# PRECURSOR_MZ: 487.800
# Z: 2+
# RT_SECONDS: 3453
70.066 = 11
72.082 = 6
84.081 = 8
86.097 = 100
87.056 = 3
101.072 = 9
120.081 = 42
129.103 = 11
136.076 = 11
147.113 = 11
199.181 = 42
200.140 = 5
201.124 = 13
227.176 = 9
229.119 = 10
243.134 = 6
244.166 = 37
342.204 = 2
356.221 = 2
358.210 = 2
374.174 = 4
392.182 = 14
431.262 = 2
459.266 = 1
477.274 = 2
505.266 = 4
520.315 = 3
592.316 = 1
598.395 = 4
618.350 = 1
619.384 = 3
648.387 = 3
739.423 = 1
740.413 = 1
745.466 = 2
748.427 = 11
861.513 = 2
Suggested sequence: IIEVYIPK
ID confidence: 99%
Modifications: none
Formula: C48H79N9O12
Explained intensity: 81%
Bond coverage: 7 of 7
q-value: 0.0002
From protein: HSP40, subfamily A (PF3D7_1437900, Q8IL88)
Protein positions: 221-228
Observed mass: 973.585 Da
Order not fixed by the main ion series: none
Labelled peaks: 147.113 y1, 244.166 y2, 520.315 y4, 619.384 y5, 748.427 y6, 861.513 y7, 431.262 y7++, 227.176 b2, 356.221 b3, 618.350 b5, 129.103 y1-H2O, 199.181 a2, 201.124 int(EV-CO), 229.119 int(EV), 243.134 int(IE), 342.204 int(IEV), 374.174 int(EVY-H2O), 392.182 int(EVY), 505.266 int(IEVY), 70.066 immonium P, 72.082 immonium V, 84.081 immonium K-NH3, 86.097 immonium L/I, 136.076 immonium Y

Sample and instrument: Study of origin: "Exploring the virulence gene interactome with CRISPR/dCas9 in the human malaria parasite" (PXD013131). Taxon: Plasmodium falciparum 3D7. Formaldehyde cross-linked ring-stage parasites, nuclear chromatin sonicated, anti-HA immunoprecipitation of dCas9-3HA, on-bead trypsin/LysC digestion, C18 StageTip desalting; nanoLC-MS/MS data-dependent label-free on Q Exactive HF-X. Recorded for this sample: strain: 3D7. Digestion of the proteins employed trypsin. The peptide ions were fragmented by HCD; the mass spectrometer was Q Exactive HF-X.